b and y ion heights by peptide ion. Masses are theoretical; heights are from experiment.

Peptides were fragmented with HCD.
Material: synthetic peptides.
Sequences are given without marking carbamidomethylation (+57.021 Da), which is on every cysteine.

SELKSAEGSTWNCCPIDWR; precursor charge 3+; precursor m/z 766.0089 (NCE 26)
175.1190 24 y1+
217.0819 12 b2+
330.1660 7 b3+
343.6847 17 y5++
361.1983 60 y2+
476.2252 26 y3+
503.7153 10 y7++
560.7368 13 y8++
645.8017 6 b12++
686.3621 100 y5+
725.8170 13 b13++
745.3727 23 b7+
802.3941 9 b8+
846.3927 62 y6+
889.4261 12 b9+
990.4738 26 b10+
1006.4233 44 y7+
1120.4663 43 y8+
1176.5531 12 b11+
1290.5961 7 b12+
1306.5455 7 y9+

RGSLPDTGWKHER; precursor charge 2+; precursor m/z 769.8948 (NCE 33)
175.1190 57 y1+
626.3256 100 b6+
913.4639 86 y7+
1098.5691 29 b10+
1125.5436 29 y9+
1364.6705 14 b12+

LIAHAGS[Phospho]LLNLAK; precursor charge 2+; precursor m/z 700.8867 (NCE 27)
147.1128 26 y1+
218.1499 31 y2+
227.1754 21 b2+
298.2125 6 b3+
331.2340 14 y3+
435.2714 34 b4+
445.2769 21 y4+
506.3085 31 b5+
535.7734 13 b10++
552.2841 81 y10++
558.3610 10 y5+
563.3300 9 b6+
587.8026 100 y11++
592.3154 10 b11++
644.3447 19 y12++
671.4450 15 y6+
838.4434 5 y7+
843.4124 4 b8+
895.4648 20 y8+
956.4965 12 b9+
966.5020 33 y9+
1070.5394 24 b10+
1103.5609 12 y10+
1174.5980 13 y11+
1183.6235 13 b11+
1254.6606 15 b12+

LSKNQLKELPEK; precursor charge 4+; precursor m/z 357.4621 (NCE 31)
147.1128 52 y1+
187.1077 27 y3++
201.1234 7 b2+
276.1554 22 y2+
372.2185 4 y6++
373.2082 100 y3+
406.7531 2 b7++
409.5750 4 y10+++
428.7606 2 y7++
438.5856 39 y11+++
443.2613 2 b4+
471.2744 19 b8++
486.2922 18 y4+
549.8113 23 y9++
571.3198 10 b5+
613.8588 7 y10++
615.3348 18 y5+
684.4039 3 b6+
743.4298 12 y6+
856.5139 8 y7+
941.5414 6 b8+

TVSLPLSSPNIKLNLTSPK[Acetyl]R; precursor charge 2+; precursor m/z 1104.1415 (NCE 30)
175.1190 6 y1+
201.1234 29 b2+
288.1554 39 b3+
401.2395 4 b4+
442.2773 12 y3+
498.2922 4 b5+
529.3093 10 y4+
630.3569 11 y5+
698.4083 2 b7+
711.9250 12 y12++
743.4410 7 y6+
755.4410 6 y13++
798.9570 7 y14++
855.4991 2 y15++
857.4839 14 y7+
904.0255 100 y16++
960.5675 12 y17++
970.5680 16 y8+
1004.0835 15 y18++
1098.6630 15 y9+
1211.7471 4 y10+
1325.7899 2 y11+
1422.8428 37 y12+
1509.8748 17 y13+
1596.9067 14 y14+
1709.9908 4 y15+
1807.0436 28 y16+

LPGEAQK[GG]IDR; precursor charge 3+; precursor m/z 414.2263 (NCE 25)
175.1190 7 y1+
211.1441 2 b2+
290.1459 12 y2+
323.1876 3 y4++
387.2169 1 y5++
397.2082 2 b4+
403.2299 21 y3+
419.7245 2 b7++
422.7354 5 y6++
468.2453 2 b5+
487.2567 4 y7++
515.7675 13 y8++
564.2938 100 y9++
596.3038 2 b6+
645.3679 10 y4+
773.4265 3 y5+
838.4418 1 b7+
844.4636 4 y6+
973.5061 2 y7+
1030.5276 3 y8+

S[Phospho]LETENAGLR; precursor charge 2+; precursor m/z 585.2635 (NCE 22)
175.1190 6 y1+
281.0897 13 b2+
288.2030 3 y2+
345.2245 15 y3+
410.1323 21 b3+
416.2616 10 y4+
445.2223 9 y8++
501.7644 2 y9++
511.1800 3 b4+
530.3045 26 y5+
659.3471 25 y6+
760.3948 100 y7+
889.4374 42 y8+
1002.5214 3 y9+

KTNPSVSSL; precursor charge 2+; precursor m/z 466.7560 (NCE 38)
132.1019 100 y1+
219.1339 88 y2+
230.1499 7 b2+
264.6425 8 b5++
306.1660 9 y3+
344.1928 37 b3+
441.2456 4 b4+
492.2664 4 y5+
528.2776 26 b5+
589.3192 14 y6+
627.3461 24 b6+
714.3781 8 b7+
801.4101 5 b8+

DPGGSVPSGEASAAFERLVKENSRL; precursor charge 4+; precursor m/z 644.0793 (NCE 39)
132.1019 17 y1+
213.0870 31 b2+
270.1085 22 b3+
288.2030 5 y2+
327.1299 29 b4+
373.7114 4 y6++
375.2350 4 y3+
414.1619 30 b5+
489.2780 24 y4+
513.2303 52 b6+
540.6337 4 y14+++
557.8382 23 y9++
618.3206 25 y5+
622.3595 14 y10++
687.6956 13 y19+++
695.8937 37 y11++
731.4122 73 y12++
746.4155 29 y6+
766.9308 66 y13++
810.4468 100 y14++
845.4839 15 y7+
845.9654 86 y15++
883.3792 10 b10+
910.4867 16 y16++
938.9974 60 y17++
958.5680 13 y8+
978.4947 8 b20++
982.5134 96 y18++
1031.0398 54 y19++

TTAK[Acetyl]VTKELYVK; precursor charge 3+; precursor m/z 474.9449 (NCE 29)
147.1128 28 y1+
203.1026 18 b2+
246.1812 12 y2+
390.2367 2 y6++
409.2445 8 y3+
440.7606 4 y7++
444.2453 2 b4+
490.2948 6 y8++
522.3286 6 y4+
575.3475 35 y9++
610.8661 100 y10++
644.3614 2 b6+
651.3712 9 y5+
661.3900 44 y11++
779.4662 6 y6+
880.5139 21 y7+
901.4989 2 b8+
979.5823 22 y8+
1149.6877 2 y9+

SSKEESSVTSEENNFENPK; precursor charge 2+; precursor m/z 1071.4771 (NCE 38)
147.1128 26 y1+
175.0713 6 b2+
244.1656 100 y2+
303.1663 11 b3+
358.2085 47 y3+
432.2089 53 b4+
487.2511 20 y4+
561.2515 31 b5+
634.3195 18 y5+
648.2835 11 b6+
735.3156 8 b7+
748.3624 21 y6+
862.4053 12 y7+
991.4479 10 y8+
1207.5226 21 y10+
1308.5702 34 y11+

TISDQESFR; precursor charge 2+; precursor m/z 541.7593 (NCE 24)
215.1390 26 b2+
302.1711 3 b3+
409.2194 3 y3+
434.6934 3 y7++
491.2354 2 y8++
538.2620 4 y4+
666.3206 6 y5+
781.3475 6 y6+
868.3795 100 y7+

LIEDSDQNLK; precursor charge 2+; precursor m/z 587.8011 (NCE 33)
147.1128 61 y1+
227.1754 24 b2+
260.1969 7 y2+
374.2398 41 y3+
502.2984 18 y4+
617.3253 9 y5+
704.3574 26 y6+
819.3843 34 y7+
948.4269 100 y8+
1061.5110 12 y9+